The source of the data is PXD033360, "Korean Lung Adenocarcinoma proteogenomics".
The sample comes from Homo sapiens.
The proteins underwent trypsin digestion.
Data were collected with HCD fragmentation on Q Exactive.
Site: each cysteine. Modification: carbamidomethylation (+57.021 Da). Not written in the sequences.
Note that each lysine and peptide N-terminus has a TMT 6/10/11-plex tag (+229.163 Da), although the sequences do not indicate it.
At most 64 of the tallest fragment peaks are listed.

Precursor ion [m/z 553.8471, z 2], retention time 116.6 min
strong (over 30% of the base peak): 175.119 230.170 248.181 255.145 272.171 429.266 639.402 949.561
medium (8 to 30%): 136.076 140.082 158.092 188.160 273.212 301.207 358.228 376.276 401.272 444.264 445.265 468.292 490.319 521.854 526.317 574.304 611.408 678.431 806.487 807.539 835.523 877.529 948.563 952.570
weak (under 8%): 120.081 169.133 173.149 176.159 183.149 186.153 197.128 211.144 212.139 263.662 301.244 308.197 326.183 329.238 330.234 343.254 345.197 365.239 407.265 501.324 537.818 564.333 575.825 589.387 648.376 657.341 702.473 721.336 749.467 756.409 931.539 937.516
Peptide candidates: {"AGAPLPVPR": "99%"}
Error: -1.3 ppm
Explained intensity: 56%
Cleavages seen: 7 of 8
Organism: Homo sapiens
Residues whose order the peaks leave open: P6-V7
Identified fragments: tag ion = 230.170, b5 = 639.402, y2 = 272.171, y2-NH3 = 255.145, b3 = 429.266, y1 = 175.119, b2 = 358.228, y6 = 678.431, b7 = 835.523, y8 = 806.487, a3 = 401.272, b4 = 526.317, a5 = 611.408, b1 = 301.207, a1 = 273.212, y1-NH3 = 158.092, y4 = 468.292, internal PV-CO = 169.133, internal PL-CO = 183.149, a2 = 330.234, internal PV = 197.128, y7 = 749.467, internal PLP = 308.197, internal PL = 211.144, internal PLPV = 407.265